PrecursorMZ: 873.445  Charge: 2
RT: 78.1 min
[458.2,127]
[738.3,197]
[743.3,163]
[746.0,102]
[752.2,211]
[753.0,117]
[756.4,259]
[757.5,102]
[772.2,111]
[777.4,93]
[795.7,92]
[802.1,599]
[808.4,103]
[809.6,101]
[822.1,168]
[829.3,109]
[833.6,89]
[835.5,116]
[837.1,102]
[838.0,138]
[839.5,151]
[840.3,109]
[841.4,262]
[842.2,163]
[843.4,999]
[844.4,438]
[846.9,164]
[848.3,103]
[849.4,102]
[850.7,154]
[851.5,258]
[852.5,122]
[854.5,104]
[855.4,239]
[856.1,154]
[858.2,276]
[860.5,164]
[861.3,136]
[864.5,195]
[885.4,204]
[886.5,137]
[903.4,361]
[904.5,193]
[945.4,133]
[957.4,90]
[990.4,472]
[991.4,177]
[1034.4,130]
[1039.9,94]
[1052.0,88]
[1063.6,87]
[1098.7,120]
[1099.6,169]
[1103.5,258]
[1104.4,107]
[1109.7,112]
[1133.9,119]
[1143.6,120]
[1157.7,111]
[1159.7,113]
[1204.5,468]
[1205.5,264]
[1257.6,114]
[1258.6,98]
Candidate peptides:
- LEWLTLM[+15.9949]PDAANLDK (prob. 99%)
Mods: oxidation on M7; Monoisotopic mass: 1744.8706 Da; Share of listed intensity explained: 43%; Bond coverage: 5 of 14; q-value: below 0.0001; Organism: Mus musculus; Measured neutral mass: 1744.875 Da
Peak identities: b6-H2O 738.3 | b6 756.4 | b6 M+1 757.5 | y8 843.4 | y8 M+1 844.4 | p-H2O 2+ 864.5 | b7-H2O 885.4 | b7-H2O M+1 886.5 | b7 903.4 | b7 M+1 904.5 | y9 990.4 | y9 M+1 991.4 | y10 1103.5 | y10 M+1 1104.4 | y11 1204.5 | y11 M+1 1205.5 | b11 1257.6 | b11 M+1 1258.6

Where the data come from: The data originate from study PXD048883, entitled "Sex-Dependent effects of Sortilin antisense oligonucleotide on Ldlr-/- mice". Material from Mus musculus was analysed. Sample conditions: material: aortic arch; genotype: Ldlr knockout; medium: high-fat diet; time: 15 weeks of treatment; treatment: control antisense oligonucleotide (ASO-CT). enzyme=trypsin. Spectra were acquired by CID fragmentation; the instrument was Orbitrap Fusion Lumos. Fragment m/z values are accurate only to about 0.5.